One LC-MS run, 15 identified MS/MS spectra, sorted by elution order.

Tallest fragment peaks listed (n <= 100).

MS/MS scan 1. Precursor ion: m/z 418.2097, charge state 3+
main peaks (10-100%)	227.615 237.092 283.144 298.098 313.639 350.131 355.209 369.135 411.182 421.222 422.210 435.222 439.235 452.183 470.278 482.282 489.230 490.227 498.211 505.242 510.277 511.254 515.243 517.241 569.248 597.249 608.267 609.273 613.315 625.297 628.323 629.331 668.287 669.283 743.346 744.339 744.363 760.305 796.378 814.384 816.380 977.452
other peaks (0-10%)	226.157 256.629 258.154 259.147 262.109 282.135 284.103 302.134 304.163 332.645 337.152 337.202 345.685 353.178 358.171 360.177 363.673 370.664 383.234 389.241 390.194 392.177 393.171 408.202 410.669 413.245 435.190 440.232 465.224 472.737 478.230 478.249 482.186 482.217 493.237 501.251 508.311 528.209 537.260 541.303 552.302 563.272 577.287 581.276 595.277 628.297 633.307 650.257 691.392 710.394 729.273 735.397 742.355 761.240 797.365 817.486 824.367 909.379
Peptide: KFYADLC(+57.02)HAK (0.99)
Calculated monoisotopic mass: 1251.6070 Da
Precursor error: +0.2 ppm
Precursor neutral mass: 1251.607 Da
Residues the ladder does not order: K1-F2, H8-K10
Identified fragments:
259.147 b2-NH3
355.209 y3
369.135 int(C(+57.02)HA)
411.182 int(LC(+57.02)H)
421.222 b3-H2O
422.210 b3-NH3
439.235 b3
482.217 int(LC(+57.02)HA)
489.230 y8++
498.211 y4-NH3
510.277 b4
515.243 y4
608.267 b5-NH3
625.297 b5
628.323 y5
743.346 y6
796.378 y7-H2O
797.365 y7-NH3
814.384 y7
977.452 y8

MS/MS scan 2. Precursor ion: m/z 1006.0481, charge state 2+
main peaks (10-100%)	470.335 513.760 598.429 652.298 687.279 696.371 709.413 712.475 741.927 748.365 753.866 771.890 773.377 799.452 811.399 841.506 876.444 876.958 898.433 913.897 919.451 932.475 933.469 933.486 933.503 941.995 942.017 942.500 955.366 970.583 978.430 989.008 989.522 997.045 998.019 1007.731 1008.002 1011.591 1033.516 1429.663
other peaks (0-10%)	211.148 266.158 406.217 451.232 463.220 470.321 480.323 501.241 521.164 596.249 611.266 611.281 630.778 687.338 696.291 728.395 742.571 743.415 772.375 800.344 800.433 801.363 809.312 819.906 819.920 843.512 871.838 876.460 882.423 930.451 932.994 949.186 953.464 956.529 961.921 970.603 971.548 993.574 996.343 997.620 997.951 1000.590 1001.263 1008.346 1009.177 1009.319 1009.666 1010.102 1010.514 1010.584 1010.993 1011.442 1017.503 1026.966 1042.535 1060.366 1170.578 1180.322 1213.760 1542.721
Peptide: LQGDDRDKLEEGGKPLLK (0.99)
Calculated monoisotopic mass: 2010.0746 Da
Precursor error: +3.5 ppm
Precursor neutral mass: 2010.082 Da
Residues the ladder does not order: L1-D4, R6-D7, K8-E10
Identified fragments:
470.335 y4
598.429 y5
712.475 y7
741.927 y13++
799.452 y14++
800.344 b7
811.399 b15-NH3++
819.906 b15++
841.506 y8
876.444 b16++
876.460 y16-H2O++
876.958 y16-NH3++
932.994 b17++
933.503 b17++ 13C
997.045 precursor-H2O++
1170.578 b10

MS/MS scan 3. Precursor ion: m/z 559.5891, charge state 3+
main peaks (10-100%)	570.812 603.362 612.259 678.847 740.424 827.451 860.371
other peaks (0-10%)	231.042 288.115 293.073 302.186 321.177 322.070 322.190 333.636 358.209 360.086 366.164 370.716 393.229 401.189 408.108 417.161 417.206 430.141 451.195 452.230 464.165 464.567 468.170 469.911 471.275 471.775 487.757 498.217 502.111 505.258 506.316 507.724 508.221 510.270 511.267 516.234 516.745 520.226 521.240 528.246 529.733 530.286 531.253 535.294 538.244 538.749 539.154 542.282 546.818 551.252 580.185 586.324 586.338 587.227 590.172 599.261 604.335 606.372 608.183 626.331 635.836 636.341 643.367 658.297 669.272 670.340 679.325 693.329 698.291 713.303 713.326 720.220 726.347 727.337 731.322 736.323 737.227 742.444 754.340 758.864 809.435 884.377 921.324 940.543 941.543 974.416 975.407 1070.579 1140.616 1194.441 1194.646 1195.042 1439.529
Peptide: C(+57.02)C(+57.02)SEAEISHPIAFR (0.99)
Calculated monoisotopic mass: 1675.7447 Da
Precursor error: +0.5 ppm
Precursor neutral mass: 1675.745 Da
Residues the ladder does not order: F13-R14
Identified fragments:
293.073 a2
302.186 y5++
322.190 y2
370.716 y6++
393.229 y3
408.108 b3
417.161 int(SEAE)
506.316 y4
535.294 y9++
570.812 y10++
580.185 a5
586.338 y5-NH3
590.172 b5-H2O
603.362 y5
608.183 b5
626.331 y11-H2O++
669.272 b12-H2O++
670.340 y12-NH3++
678.847 y12++
737.227 b6
740.424 y6
758.864 y13++
809.435 y7-H2O
827.451 y7
940.543 y8
1140.616 y10

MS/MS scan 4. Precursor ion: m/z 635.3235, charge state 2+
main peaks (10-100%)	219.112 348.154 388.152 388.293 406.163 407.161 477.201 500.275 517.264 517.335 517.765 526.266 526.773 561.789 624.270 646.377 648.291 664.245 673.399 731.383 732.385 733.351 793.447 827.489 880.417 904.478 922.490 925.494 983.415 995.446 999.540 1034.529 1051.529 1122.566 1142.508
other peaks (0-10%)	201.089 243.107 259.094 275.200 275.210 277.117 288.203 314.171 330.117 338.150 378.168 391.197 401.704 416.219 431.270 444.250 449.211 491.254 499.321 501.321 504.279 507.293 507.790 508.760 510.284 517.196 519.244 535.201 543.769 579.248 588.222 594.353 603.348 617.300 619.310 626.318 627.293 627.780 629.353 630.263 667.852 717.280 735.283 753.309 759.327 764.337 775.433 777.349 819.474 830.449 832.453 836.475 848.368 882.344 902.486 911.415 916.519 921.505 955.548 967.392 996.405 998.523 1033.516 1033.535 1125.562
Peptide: FAEEFEELKK (0.99)
Calculated monoisotopic mass: 1268.6289 Da
Precursor error: +2.8 ppm
Precursor neutral mass: 1268.632 Da
Residues the ladder does not order: none
Identified fragments:
201.089 int(AE)
219.112 b2
259.094 int(EE)
275.210 y2
277.117 int(EF)
348.154 b3
388.152 int(EEF-H2O)
388.293 y3
406.163 int(EEF)
477.201 b4
499.321 y4-H2O
500.275 int(EELK)
517.264 y8-H2O++
517.335 y4
517.765 y8-NH3++
519.244 int(FEEL)
526.266 y8++
535.201 int(EEFE)
561.789 y9++
624.270 b5
626.318 precursor-H2O++
629.353 y5-NH3
646.377 y5
753.309 b6
775.433 y6-H2O
793.447 y6
882.344 b7
904.478 y7-H2O
922.490 y7
995.446 b8
1033.516 y8-H2O
1051.529 y8
1122.566 y9

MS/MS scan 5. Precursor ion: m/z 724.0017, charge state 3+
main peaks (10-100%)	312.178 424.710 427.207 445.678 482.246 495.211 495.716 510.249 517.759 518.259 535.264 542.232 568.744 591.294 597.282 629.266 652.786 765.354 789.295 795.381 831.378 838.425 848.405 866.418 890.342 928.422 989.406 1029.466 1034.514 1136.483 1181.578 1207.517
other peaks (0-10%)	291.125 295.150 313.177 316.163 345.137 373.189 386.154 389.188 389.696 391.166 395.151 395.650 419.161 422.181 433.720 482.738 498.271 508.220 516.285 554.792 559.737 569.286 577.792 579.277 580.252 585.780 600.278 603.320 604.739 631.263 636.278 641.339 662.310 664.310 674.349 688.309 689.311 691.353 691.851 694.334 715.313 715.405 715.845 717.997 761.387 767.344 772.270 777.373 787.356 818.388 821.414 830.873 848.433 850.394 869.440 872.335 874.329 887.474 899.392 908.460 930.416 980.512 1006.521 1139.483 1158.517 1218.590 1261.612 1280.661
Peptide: C(+57.02)IVHSPTAPAFVTC(+57.02)SDDHR (0.99)
Calculated monoisotopic mass: 2168.9732 Da
Precursor error: +4.7 ppm
Precursor neutral mass: 2168.983 Da
Residues the ladder does not order: C1-V3, H18-R19
Identified fragments:
295.150 y2-NH3
312.178 y2
316.163 int(PAF)
373.189 b3
389.188 b7-H2O++
395.151 y6++
424.710 b8-H2O++
427.207 y3
433.720 b8++
445.678 y7++
482.246 b9++
495.211 y8++
495.716 y8++ 13C
508.220 int(FVTC(+57.02))
510.249 b4
516.285 int(PAFVT)
517.759 b10++
518.259 b10++ 13C
542.232 y4
559.737 y9-H2O++
568.744 y9++
569.286 a5
579.277 b5-H2O
591.294 b11++
597.282 b5
629.266 y5
652.786 y11++
688.309 y12++
691.353 b13++
691.851 b13++ 13C
694.334 b6
717.997 precursor-H2O+++
772.270 y6-NH3
777.373 b7-H2O
787.356 y14++
789.295 y6
795.381 b7
830.873 y15++
831.378 y15++ 13C
838.425 a8
848.405 b8-H2O
866.418 b8
872.335 y7-H2O
890.342 y7
899.392 y16++
989.406 y8
1006.521 a10
1034.514 b10
1136.483 y9
1181.578 b11
1207.517 y10
1280.661 b12

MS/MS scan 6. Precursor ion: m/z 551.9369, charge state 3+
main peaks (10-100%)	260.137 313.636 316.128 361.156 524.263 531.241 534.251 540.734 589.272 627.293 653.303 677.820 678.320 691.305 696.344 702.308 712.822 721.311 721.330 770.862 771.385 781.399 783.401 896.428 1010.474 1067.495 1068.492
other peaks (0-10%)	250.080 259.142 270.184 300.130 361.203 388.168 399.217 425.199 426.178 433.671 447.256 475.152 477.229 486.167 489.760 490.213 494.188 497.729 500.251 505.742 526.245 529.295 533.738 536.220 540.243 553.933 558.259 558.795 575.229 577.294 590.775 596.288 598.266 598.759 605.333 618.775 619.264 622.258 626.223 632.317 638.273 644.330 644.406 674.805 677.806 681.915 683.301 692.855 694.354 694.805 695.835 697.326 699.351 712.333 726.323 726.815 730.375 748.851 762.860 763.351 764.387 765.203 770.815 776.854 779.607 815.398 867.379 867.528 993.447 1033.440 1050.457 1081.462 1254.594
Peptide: IVSTWGNDKEYWR (0.99)
Calculated monoisotopic mass: 1652.7947 Da
Precursor error: -3.5 ppm
Precursor neutral mass: 1652.789 Da
Residues the ladder does not order: W12-R13
Identified fragments:
361.203 y2
505.742 y7++
524.263 y3
534.251 y8++
618.775 y9-NH3++
627.293 y9++
644.330 b6
653.303 y4
677.806 y10++
712.333 y11-H2O++
712.822 y11-NH3++
721.330 y11++
764.387 y5-NH3
770.862 y12++
781.399 y5
896.428 y6
993.447 y7-NH3
1010.474 y7
1050.457 y8-NH3
1067.495 y8

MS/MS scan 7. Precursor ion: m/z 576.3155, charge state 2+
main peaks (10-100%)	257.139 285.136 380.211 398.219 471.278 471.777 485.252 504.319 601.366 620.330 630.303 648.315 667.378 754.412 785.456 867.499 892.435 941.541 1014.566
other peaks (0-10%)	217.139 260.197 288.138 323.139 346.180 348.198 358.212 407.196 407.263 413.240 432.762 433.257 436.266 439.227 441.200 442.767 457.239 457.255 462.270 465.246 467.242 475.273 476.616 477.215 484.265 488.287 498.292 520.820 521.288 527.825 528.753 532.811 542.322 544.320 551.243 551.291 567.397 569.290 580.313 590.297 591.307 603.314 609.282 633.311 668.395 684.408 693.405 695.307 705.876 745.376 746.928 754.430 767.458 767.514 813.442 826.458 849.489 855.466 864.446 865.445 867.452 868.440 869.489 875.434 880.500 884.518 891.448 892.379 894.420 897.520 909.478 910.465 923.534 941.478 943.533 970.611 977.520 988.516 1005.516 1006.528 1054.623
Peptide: HFLSYPFLK (0.99)
Calculated monoisotopic mass: 1150.6175 Da
Precursor error: -0.9 ppm
Precursor neutral mass: 1150.616 Da
Residues the ladder does not order: none
Identified fragments:
257.139 a2
260.197 y2
285.136 b2
358.212 int(PFL)
380.211 b3-H2O
398.219 b3
407.263 y3
457.255 a4
467.242 b4-H2O
485.252 b4
504.319 y4
630.303 b5-H2O
648.315 b5
667.378 y5
745.376 b6
754.412 y6
849.489 y7-H2O
864.446 a7
867.499 y7
892.435 b7
977.520 a8
1005.516 b8
1014.566 y8

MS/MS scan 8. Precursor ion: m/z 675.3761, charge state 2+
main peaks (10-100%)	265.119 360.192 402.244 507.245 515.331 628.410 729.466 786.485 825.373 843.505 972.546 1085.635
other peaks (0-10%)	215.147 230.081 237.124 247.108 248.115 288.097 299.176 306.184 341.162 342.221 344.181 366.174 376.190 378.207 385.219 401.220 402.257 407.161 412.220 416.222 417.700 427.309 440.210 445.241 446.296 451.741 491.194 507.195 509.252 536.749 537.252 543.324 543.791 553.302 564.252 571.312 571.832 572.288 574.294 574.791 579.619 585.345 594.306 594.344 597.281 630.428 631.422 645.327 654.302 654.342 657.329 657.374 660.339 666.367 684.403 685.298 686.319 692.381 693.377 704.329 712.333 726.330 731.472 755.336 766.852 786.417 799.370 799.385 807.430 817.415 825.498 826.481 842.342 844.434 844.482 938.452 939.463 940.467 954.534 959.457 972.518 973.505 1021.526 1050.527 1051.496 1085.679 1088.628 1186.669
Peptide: YTIEGGTLLGAVR (0.99)
Calculated monoisotopic mass: 1348.7351 Da
Precursor error: +1.9 ppm
Precursor neutral mass: 1348.738 Da
Residues the ladder does not order: G10-R13
Identified fragments:
237.124 a2
247.108 b2-H2O
265.119 b2
344.181 int(TIE)
360.192 b3-H2O
378.207 b3
385.219 y4-NH3
402.244 y4
507.245 b4
515.331 y5
543.324 y11++
628.410 y6
666.367 precursor-H2O++
704.329 b7-H2O
729.466 y7
786.485 y8
817.415 b8-H2O
825.498 y9-H2O
826.481 y9-NH3
843.505 y9
954.534 y10-H2O
972.546 y10
1085.635 y11
1186.669 y12

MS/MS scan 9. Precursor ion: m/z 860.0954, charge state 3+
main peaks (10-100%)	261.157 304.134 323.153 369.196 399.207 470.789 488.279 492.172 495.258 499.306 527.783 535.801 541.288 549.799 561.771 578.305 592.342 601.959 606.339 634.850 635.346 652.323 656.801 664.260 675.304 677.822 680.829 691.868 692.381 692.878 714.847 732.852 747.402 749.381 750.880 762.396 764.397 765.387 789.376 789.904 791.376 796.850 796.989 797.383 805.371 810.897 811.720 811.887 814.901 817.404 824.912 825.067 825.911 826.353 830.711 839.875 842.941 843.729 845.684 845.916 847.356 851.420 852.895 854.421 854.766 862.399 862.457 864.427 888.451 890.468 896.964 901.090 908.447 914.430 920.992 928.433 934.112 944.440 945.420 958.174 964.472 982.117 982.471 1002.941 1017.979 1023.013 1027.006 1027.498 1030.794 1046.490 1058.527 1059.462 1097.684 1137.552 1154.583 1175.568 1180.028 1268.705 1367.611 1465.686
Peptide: WSIHQHVPLLGNDETSFEQVNK (0.99)
Calculated monoisotopic mass: 2577.2612 Da
Precursor error: +1.2 ppm
Precursor neutral mass: 2577.264 Da
Residues the ladder does not order: W1-Q5, E14-T15, F17-E18, Q19-V20, N21-K22
Identified fragments:
261.157 y2
369.196 b3-H2O
488.279 y4
541.288 b9-NH3++
549.799 b9++
606.339 b10++
634.850 b11++
635.346 b11++ 13C
652.323 b5
675.304 y12-H2O++
691.868 b12++
749.381 b13++
764.397 y6
789.376 b6
797.383 y14++
845.916 y15++
851.420 y7
854.421 precursor-NH3+++
864.427 b15++
888.451 b7
1268.705 b11
1367.611 y12

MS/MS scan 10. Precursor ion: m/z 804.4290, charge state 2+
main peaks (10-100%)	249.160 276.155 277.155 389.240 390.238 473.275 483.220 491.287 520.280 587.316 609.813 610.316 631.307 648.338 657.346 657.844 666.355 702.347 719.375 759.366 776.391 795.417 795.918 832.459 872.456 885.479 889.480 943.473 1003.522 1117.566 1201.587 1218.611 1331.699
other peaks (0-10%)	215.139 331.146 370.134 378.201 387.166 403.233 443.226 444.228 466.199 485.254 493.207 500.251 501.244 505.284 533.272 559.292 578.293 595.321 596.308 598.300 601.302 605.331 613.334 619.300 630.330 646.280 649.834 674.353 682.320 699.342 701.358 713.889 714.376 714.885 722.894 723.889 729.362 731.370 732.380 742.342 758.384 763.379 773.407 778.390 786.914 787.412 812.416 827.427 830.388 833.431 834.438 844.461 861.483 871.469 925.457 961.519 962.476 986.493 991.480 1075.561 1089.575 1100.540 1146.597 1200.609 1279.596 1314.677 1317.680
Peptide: YILTNNGIAQMLEK (0.99)
Calculated monoisotopic mass: 1606.8389 Da
Precursor error: +2.8 ppm
Precursor neutral mass: 1606.843 Da
Residues the ladder does not order: E13-K14
Identified fragments:
215.139 int(LT)
249.160 a2
276.155 y2
277.155 b2
331.146 int(AQM)
389.240 y3
390.238 b3
443.226 int(LTNN)
444.228 int(IAQM)
473.275 b4-H2O
491.287 b4
520.280 y4
559.292 y10++
587.316 b5-H2O
601.302 y11-NH3++
605.331 b5
609.813 y11++
610.316 y11++ 13C
630.330 y5-H2O
631.307 y5-NH3
648.338 y5
657.346 y12-H2O++
657.844 y12-NH3++
666.355 y12++
701.358 b6-H2O
702.347 b6-NH3
713.889 y13-H2O++
714.376 y13-NH3++
719.375 b6
722.894 y13++
758.384 b7-H2O
759.366 b7-NH3
776.391 b7
795.417 precursor-H2O++
795.918 precursor-NH3++
832.459 y7
861.483 a8
871.469 b8-H2O
872.456 b8-NH3
889.480 b8
986.493 y9-NH3
1003.522 y9
1100.540 y10-NH3
1117.566 y10
1200.609 y11-H2O
1218.611 y11
1314.677 b12-H2O
1331.699 y12

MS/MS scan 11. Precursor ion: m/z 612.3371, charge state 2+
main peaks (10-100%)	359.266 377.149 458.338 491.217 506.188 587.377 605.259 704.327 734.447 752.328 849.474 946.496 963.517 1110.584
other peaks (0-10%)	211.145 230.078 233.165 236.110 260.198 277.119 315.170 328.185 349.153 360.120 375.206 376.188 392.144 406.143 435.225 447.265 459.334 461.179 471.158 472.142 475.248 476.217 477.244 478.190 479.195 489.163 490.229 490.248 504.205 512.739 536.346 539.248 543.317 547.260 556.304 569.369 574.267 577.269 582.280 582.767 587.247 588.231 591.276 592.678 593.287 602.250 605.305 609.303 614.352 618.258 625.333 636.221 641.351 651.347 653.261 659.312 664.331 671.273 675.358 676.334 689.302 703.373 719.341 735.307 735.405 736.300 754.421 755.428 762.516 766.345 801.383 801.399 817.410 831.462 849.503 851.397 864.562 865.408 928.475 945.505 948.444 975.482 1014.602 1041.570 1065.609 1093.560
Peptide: IFNDFEVVLK (0.99)
Calculated monoisotopic mass: 1222.6598 Da
Precursor error: -0.1 ppm
Precursor neutral mass: 1222.660 Da
Residues the ladder does not order: L9-K10
Identified fragments:
230.078 int(ND)
233.165 a2
260.198 y2
277.119 int(FE)
328.185 int(EVV)
359.266 y3
375.206 b3
376.188 int(FEV)
377.149 int(FND)
392.144 int(DFE)
458.338 y4
490.229 b4
491.217 int(DFEV)
506.188 int(NDFE)
569.369 y5-H2O
587.377 y5
734.447 y6
766.345 b6
831.462 y7-H2O
849.474 y7
865.408 b7
945.505 y8-H2O
946.496 y8-NH3
963.517 y8
1093.560 y9-NH3
1110.584 y9

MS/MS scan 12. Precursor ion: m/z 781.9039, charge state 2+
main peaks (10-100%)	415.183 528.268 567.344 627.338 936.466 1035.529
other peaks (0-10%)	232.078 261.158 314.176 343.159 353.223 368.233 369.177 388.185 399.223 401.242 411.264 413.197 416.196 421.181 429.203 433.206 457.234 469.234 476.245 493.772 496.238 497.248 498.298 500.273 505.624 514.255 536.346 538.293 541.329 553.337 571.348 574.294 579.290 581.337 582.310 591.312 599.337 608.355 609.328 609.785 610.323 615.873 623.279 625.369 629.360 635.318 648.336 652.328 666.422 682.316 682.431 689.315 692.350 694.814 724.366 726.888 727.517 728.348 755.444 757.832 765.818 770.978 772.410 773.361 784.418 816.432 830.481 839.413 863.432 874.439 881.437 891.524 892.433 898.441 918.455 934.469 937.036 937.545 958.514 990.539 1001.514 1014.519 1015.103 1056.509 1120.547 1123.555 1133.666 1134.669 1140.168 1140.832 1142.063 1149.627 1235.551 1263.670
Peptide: AEVDLVPFTLDDTK (0.90)
Calculated monoisotopic mass: 1561.7876 Da
Precursor error: +3.6 ppm
Precursor neutral mass: 1561.793 Da
Residues the ladder does not order: A1-V3, T9-K14
Identified fragments:
415.183 b4
500.273 a5
528.268 b5
609.328 b6-H2O
627.338 b6
689.315 int(PFTLDD)
692.350 y6
839.413 y7
918.455 y8-H2O
936.466 y8
1035.529 y9
1263.670 y11

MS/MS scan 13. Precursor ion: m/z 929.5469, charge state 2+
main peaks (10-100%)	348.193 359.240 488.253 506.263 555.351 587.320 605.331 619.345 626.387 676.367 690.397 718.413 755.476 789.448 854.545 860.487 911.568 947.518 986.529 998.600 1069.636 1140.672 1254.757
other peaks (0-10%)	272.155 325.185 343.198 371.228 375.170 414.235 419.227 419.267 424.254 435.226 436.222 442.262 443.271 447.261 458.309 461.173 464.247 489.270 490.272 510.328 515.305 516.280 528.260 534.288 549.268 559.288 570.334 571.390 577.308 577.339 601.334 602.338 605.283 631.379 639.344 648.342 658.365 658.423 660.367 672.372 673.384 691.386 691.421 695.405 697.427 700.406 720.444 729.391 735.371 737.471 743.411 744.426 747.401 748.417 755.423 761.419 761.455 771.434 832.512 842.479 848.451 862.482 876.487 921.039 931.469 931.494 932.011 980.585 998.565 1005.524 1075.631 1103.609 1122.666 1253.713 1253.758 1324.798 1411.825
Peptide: YALVSALAASGVPSLVLAR (0.99)
Calculated monoisotopic mass: 1857.0724 Da
Precursor error: +3.7 ppm
Precursor neutral mass: 1857.079 Da
Residues the ladder does not order: Y1-L3, L17-R19
Identified fragments:
343.198 int(SALA)
348.193 b3
359.240 y3
371.228 int(ALVS)
419.267 a4
447.261 b4
458.309 y4
510.328 int(PSLVL)
516.280 b5-H2O
534.288 b5
571.390 y5
587.320 b6-H2O
605.331 b6
658.423 y6
700.406 b7-H2O
718.413 b7
737.471 y7-H2O
755.476 y7
761.455 a8
771.434 b8-H2O
789.448 b8
842.479 b9-H2O
854.545 y8
860.487 b9
911.568 y9
947.518 b10
980.585 y10-H2O
986.529 b11-H2O
998.600 y10
1069.636 y11
1103.609 b12
1122.666 y12-H2O
1140.672 y12
1253.758 y13
1324.798 y14
1411.825 y15

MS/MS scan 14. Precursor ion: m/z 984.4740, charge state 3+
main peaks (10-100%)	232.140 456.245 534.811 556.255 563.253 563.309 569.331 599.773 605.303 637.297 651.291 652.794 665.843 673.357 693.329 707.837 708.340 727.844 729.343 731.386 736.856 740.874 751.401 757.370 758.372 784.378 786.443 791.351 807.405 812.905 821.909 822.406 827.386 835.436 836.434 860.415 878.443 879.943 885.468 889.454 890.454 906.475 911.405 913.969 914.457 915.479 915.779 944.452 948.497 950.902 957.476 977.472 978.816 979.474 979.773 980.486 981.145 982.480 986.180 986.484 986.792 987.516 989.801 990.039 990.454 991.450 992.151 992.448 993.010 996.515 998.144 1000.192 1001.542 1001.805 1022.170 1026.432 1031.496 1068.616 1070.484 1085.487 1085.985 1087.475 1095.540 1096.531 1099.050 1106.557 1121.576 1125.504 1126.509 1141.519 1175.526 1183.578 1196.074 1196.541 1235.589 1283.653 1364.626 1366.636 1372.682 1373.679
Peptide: HWFENIYGQPLSIGIAVDQC(+57.02)YDIGR (0.99)
Calculated monoisotopic mass: 2950.4072 Da
Precursor error: -2.4 ppm
Precursor neutral mass: 2950.400 Da
Residues the ladder does not order: H1-I6, G8-Q9, P10-L11, Q19-I23, G24-R25
Identified fragments:
232.140 y2
563.253 y9++
605.303 y5-H2O
693.329 b11++
727.844 b12-H2O++
736.856 b12++
784.378 b13-H2O++
812.905 b14-H2O++
821.909 b14++
822.406 b14++ 13C
827.386 b6
878.443 b15++
879.943 y16-H2O++
911.405 y7
913.969 b16++
944.452 y17-NH3++
978.816 precursor-NH3+++
990.454 b7
1026.432 y8
1125.504 y9
1126.509 y9 13C
1175.526 b9
1196.541 y10
1366.636 y12

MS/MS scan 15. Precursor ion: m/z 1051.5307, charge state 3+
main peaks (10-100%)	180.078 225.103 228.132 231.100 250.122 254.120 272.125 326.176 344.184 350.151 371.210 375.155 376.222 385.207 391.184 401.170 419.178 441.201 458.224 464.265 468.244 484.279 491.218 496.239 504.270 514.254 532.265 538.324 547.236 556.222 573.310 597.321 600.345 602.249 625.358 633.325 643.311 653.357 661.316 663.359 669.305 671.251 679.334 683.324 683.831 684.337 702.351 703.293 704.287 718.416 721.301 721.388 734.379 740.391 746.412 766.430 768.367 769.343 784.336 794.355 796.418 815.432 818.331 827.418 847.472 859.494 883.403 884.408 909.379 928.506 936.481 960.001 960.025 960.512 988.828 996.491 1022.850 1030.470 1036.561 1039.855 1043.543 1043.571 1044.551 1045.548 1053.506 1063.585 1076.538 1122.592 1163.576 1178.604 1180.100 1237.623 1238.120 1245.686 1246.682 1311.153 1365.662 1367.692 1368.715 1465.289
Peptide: STTELFDDPDIDLVIITTSNDLHYSLSK (0.90)
Calculated monoisotopic mass: 3151.5449 Da
Precursor error: +8.1 ppm
Precursor neutral mass: 3151.570 Da
Residues the ladder does not order: S1-T2, T3-E4, P9-I11, D12-V14, N20-D21, Y24-K28
Identified fragments:
272.125 b3-H2O
344.184 int(TEL)
391.184 a4
401.170 b4-H2O
419.178 b4
441.201 int(DPDI)
514.254 b5-H2O
532.265 b5
597.321 y5
661.316 b6-H2O
679.334 b6
683.324 y12++
683.831 y12++ 13C
684.337 y12++ 13C2
734.379 y6
794.355 b7
796.418 y14++
847.472 y7
909.379 b8
960.001 y17++
988.828 y26+++
1076.538 y9
1122.592 y20++
1163.576 y10
1180.100 y21++
1237.623 y22++
1238.120 y22++ 13C
1311.153 y23++
1365.662 y12
1367.692 y24++

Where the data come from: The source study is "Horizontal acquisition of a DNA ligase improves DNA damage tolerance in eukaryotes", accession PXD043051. This one is from Adineta vaga. Experimental condition: material: whole animal soluble protein extract. Protease for the digest: trypsin. Run on timsTOF Pro.